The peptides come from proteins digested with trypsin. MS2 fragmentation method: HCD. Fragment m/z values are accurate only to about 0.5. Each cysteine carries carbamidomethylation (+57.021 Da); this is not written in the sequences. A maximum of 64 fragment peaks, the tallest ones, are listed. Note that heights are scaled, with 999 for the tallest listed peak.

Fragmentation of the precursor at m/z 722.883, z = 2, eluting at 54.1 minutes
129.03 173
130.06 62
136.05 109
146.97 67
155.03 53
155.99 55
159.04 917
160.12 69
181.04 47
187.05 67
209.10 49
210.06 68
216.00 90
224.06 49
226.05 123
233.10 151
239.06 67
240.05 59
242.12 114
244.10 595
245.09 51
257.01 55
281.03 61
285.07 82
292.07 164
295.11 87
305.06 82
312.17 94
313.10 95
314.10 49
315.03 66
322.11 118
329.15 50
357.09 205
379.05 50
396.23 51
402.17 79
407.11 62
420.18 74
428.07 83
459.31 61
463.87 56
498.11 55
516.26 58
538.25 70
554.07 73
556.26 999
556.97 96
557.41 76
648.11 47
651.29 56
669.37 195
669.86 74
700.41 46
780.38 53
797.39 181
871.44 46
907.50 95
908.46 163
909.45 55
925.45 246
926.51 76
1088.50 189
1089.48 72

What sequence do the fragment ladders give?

For the precursor at m/z 722.883 in charge state 2+, the neutral mass is 1443.751 Da.

The y series goes from the C-terminus, and its starting value is water plus a proton (19.018):
y1 146.97: +127.95 = K/Q
y2 244.10: +97.13 = P
y3 315.03: +70.93 = A
y4 402.17: +87.14 = S
y5 459.31: +57.14 = G
y6 556.26: +96.95 = P
y7 669.37: +113.11 = L/I
y8 797.39: +128.02 = K/Q
y9 925.45: +128.06 = K/Q
Remaining mass between the last y ion and MH+: 519.31 = an unassigned stretch

The steps fix <gap 519.31>(K/Q)(K/Q)LPGSAP(K/Q), where a mass stands for residues that they leave open. Read L as L or I.

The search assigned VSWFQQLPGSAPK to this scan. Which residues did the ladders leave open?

519.31: VSWF, 519.248 by calculation
Its calculated mass is 1443.751 Da, and the precursor gives 1443.751.

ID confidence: 99%
Interpreted peaks: 129.03 [y1-H2O], 146.97 [y1], 187.05 [b2], 226.05 [y2-H2O], 244.10 [y2], 315.03 [y3], 402.17 [y4], 459.31 [y5], 538.25 [y6-H2O], 556.26 [y6], 651.29 [y7-H2O], 669.37 [y7], 780.38 [y8-NH3], 797.39 [y8], 871.44 [b7-H2O], 907.50 [y9-H2O], 908.46 [y9-NH3], 909.45 [y9-NH3 isotope], 925.45 [y9], 926.51 [y9 isotope]